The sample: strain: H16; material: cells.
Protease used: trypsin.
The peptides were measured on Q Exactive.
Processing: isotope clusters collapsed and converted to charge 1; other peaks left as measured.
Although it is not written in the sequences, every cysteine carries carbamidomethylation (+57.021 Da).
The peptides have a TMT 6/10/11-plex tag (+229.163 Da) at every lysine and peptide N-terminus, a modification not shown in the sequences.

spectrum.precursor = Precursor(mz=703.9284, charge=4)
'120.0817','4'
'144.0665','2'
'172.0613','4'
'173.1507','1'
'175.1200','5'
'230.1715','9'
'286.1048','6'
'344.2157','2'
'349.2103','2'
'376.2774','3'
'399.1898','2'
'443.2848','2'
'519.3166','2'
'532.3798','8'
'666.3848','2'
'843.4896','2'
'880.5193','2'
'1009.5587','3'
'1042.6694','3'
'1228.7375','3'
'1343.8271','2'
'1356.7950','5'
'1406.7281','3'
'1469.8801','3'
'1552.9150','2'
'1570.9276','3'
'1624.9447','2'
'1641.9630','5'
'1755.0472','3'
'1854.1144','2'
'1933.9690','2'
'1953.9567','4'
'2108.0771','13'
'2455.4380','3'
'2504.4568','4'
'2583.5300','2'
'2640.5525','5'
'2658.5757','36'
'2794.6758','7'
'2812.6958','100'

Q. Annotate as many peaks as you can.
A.
y(1) +K 376.2774
y(2) +R 532.3798
y(10) 1343.8271
b(1) +N 344.2157
b(2) +V 443.2848
b(5) +LKE 1042.6694
b(7) +GE 1228.7375
b(8) +Q 1356.7950
b(9) +I 1469.8801
b(10) +T 1570.9276
b(11) +A 1641.9630
b(12) +L 1755.0472
b(13) +V 1854.1144
y(5)-17 843.4896
b(10)-18 1552.9150
b(11)-17 1624.9447
p 2812.6958
whole tag 230.1715

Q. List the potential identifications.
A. NVLKEGEQITALVVNVDRK (very high, 99%)

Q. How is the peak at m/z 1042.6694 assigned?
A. The ion b(5) accounts for m/z 1042.6694: the first 5 residues (NVLKE), charge 1+.

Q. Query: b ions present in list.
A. b1, b2, b5, b7, b8, b9, b10, b11, b12 and b13.

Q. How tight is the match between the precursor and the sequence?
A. The computed m/z is 703.9270; the error is therefore +1.9 ppm.